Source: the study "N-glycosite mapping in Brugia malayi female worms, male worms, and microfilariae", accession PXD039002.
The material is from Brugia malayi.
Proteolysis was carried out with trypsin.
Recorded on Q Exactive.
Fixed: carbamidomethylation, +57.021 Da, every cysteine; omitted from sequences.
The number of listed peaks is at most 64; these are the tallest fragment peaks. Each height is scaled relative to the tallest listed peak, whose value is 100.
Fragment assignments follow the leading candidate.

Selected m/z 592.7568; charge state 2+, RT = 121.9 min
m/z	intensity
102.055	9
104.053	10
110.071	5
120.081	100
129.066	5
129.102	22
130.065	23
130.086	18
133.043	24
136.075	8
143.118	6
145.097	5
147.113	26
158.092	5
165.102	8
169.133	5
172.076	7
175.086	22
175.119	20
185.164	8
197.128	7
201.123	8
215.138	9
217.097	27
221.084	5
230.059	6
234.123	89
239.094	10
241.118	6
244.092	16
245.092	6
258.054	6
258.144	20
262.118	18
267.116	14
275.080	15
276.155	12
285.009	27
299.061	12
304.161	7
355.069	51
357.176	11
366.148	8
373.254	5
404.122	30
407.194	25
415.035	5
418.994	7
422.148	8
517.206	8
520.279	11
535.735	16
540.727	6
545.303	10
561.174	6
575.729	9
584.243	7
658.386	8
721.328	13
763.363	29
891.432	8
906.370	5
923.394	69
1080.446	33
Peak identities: 147.113 y1 +K, 276.155 y2 +E, 407.194 y3 +M, 520.279 y4 +I, 763.363 y6 +NE, 923.394 y7 +C, 535.735 y8^2+ +F, 262.118 b2 +NF, 422.148 b3 +C, 129.102 y1-H2O, 130.086 y1-NH3, 258.144 y2-H2O, 906.370 y7-NH3, 245.092 b2-NH3, 234.123 a2, 584.243 p-NH3^2+, 244.092 internal NE, 275.080 internal CN, 357.176 internal NEI, 404.122 internal CNE, 517.206 internal CNEI, 102.055 immonium E, 104.053 immonium M, 120.081 immonium F, 133.043 immonium C(cam)
Peptide candidates:
* NFCNEIMEK (very strong, 99%)
PTMs: only the fixed ones; Chemical formula: C49H77N13O17S2; Theoretical neutral mass: 1183.5002 Da; Precursor error: -1.0 ppm; Cleavages seen: 7 of 8